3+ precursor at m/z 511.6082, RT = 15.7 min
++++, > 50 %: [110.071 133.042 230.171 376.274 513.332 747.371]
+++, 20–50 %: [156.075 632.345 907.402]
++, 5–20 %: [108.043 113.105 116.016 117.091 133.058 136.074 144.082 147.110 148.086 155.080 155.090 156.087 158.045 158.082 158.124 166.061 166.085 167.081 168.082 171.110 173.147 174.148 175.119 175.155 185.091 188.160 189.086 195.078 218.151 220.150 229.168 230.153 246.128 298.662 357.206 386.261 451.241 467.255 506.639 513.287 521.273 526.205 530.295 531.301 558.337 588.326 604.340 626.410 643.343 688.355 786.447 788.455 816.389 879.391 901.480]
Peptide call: [TMT6plex]-AETTDC[Carbamidomethyl]IHK[TMT6plex] (99%)
Modifications: a TMT 6/10/11-plex tag on the N-terminus, carbamidomethylation on C6 and a TMT 6/10/11-plex tag on K9
Theoretical neutral mass: 1531.8070 Da
Intensity explained: 56%
Backbone bonds with an ion: 6 of 8
Peptide ends: one end was not made by the enzyme
Order not shown by the fragments: A1-T3
Peaks accounted for: 747.371 [b5], 110.071 [immonium H], 513.332 [y2], 230.171 [whole tag], 376.274 [y1], 133.042 [immonium C(cam)], 907.402 [b6], 632.345 [b4], 531.301 [b3], 786.447 [y4], 513.287 [b3-18], 901.480 [y5], 451.241 [y5^2], 526.205 [internal DC[Carbamidomethyl]IH]

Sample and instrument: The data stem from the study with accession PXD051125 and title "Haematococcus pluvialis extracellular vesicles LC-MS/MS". Recorded for this sample: organism: Haematococcus pluvialis; material: extracellular vesicles from culture medium; treatment: high light (350 µmol/m2/s) and sodium acetate (45 mM) stress; extract: exosome protein extraction kit, tryptic peptides; method: TMT labelling, HPLC fractionation, LC-MS/MS. Digestion protease: trypsin.